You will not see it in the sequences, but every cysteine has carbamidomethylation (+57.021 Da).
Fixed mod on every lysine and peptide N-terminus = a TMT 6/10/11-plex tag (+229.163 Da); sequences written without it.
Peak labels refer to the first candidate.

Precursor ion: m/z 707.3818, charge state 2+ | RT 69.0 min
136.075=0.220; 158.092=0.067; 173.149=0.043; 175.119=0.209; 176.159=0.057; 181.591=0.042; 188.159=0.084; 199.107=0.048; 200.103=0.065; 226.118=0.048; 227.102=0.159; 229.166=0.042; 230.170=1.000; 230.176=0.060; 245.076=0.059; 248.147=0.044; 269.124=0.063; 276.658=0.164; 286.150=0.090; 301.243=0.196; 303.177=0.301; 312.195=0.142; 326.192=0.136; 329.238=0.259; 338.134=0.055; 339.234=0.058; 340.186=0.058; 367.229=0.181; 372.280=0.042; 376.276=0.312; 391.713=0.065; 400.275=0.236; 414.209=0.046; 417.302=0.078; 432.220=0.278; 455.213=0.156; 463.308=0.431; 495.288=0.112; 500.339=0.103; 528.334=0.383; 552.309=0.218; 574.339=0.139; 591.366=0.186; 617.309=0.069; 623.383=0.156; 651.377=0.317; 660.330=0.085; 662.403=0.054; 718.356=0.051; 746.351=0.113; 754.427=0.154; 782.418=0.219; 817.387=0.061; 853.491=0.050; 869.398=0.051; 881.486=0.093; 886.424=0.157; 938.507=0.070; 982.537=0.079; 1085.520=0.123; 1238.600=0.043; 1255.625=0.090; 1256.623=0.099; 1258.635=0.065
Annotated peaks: 175.12 y1+; 303.18 y2+; 432.22 y3+; 660.33 y5+; 886.42 y7+; 1085.52 y9+; 329.24 b1+; 400.28 b2+; 528.33 b3+; 754.43 b5+; 982.54 b7+; 158.09 y1-NH3+; 286.15 y2-NH3+; 414.21 y3-H2O+; 869.40 y7-NH3+; 301.24 a1+; 372.28 a2+; 500.34 a3+; 340.19 int(PEL); 455.21 int(PELD); 230.17 whole tag
Ranking: {"VAQPELDEQR": "99%"}
PTMs: only the fixed ones
Molecular formula: C57[13C]4H101N16[15N]O21
Bonds covered: 7 of 9
Apparently also in the isolation window: SGENEAYQM[+15.9949]GDVSQK/3 at m/z 706.35, with 376.28 y1+; 591.37 y3+; 617.31 b4+; 746.35 b5+; 817.39 b6+

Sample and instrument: The sample derives from Sus scrofa domesticus. The study compares lung proteomes of control pigs and pigs that breathed hydrogen sulfide, using this as a test case for MS2, SPS-MS3 and real-time-search MS3 acquisition of TMT-labelled peptides. All conditions are pooled in one TMT 11-plex, so each run holds a mix of control and H2S samples and differs only in acquisition method. Experimental condition: material: lung tissue; tmt mix: control and hydrogen sulfide inhalation lung samples; fraction: fraction 4. Proteolysis: trypsin. The measurements used Orbitrap Fusion Lumos as the mass spectrometer and HCD for fragmentation.